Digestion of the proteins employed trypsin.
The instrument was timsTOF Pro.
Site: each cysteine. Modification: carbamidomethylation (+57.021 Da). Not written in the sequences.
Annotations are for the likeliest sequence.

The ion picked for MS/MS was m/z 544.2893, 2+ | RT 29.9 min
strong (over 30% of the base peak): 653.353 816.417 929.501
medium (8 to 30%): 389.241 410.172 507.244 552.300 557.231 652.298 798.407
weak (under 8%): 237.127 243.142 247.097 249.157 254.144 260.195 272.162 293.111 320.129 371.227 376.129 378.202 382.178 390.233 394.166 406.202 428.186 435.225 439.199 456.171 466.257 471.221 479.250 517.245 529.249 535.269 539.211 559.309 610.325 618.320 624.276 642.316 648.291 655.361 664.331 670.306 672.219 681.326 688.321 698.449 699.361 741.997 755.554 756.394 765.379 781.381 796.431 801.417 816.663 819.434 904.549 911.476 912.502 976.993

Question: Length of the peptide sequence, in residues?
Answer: Length: 9 residues.

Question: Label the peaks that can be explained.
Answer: 260.195 -> y(2)+, 389.241 -> y(3)+, 552.300 -> y(4)+, 653.353 -> y(5)+, 816.417 -> y(6)+, 929.501 -> y(7)+, 272.162 -> b(3)+, 435.225 -> b(4)+, 371.227 -> y(3)-H2O+, 798.407 -> y(6)-H2O+, 681.326 -> b(6)-H2O+, 378.202 -> int. IYT, 406.202 -> int. YEL, 410.172 -> int. YTY-H2O, 428.186 -> int. YTY, 507.244 -> int. TYEL

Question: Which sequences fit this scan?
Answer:
  SAIYTYELK - confident, 99%

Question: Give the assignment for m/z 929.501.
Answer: Peak at m/z 929.501, assigned y(7)+: the last 7 residues (IYTYELK), charge 1+.

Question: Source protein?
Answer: Tetratricopeptide repeat-containing protein (SAMN05444388_10615, A0A1M5PRA7), residues 24 to 32.

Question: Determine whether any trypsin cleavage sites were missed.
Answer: It has none.